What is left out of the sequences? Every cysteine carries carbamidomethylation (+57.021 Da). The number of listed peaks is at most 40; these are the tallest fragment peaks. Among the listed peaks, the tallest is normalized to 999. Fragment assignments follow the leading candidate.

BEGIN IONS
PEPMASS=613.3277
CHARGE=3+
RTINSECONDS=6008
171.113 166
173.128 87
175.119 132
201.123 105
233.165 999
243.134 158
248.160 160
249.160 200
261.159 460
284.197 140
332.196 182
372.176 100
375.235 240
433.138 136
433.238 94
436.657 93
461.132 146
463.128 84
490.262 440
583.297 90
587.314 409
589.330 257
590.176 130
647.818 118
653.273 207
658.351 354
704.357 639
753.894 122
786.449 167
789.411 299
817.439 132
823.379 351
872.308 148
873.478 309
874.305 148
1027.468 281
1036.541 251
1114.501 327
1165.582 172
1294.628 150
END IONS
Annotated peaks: y1 175.119, y3 375.235, y4 490.262, y5 587.314, y6 658.351, y7 786.449, y8 873.478, y9 1036.541, y10 1165.582, y10++ 583.297, y11 1294.628, y11++ 647.818, y12++ 704.357, y13++ 753.894, y14++ 789.411, b2 261.159, b3 332.196, a2 233.165, int. AV 171.113, int. LE 243.134, int. LAV 284.197, int. LEE 372.176
Sequences that fit:
1. FLAVLEEYSKAPDVTR (high, 99%)
Theoretical neutral mass: 1836.9622 Da; Matched intensity: 66%; Bonds covered: 13 of 15; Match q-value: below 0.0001; Source protein: Protein HflK (SPO1329, Q5LTT3); Observed mass: 1836.961 Da; Residues whose order the peaks leave open: F1-L2, V14-T15
Probable second peptide in the scan: ISGFGLMEMSR [z=2] - b2 201.123, y5 653.273, y7 823.379, y9 1027.468, y10 1114.501

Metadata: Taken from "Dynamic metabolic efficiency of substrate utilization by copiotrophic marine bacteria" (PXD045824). Organisms in this study: Alteromonas macleodii and Ruegeria pomeroyi DSS-3. Sample conditions: strain: DSS-3; material: cells; medium: acetate. Protease: trypsin. Data acquired on Orbitrap Fusion.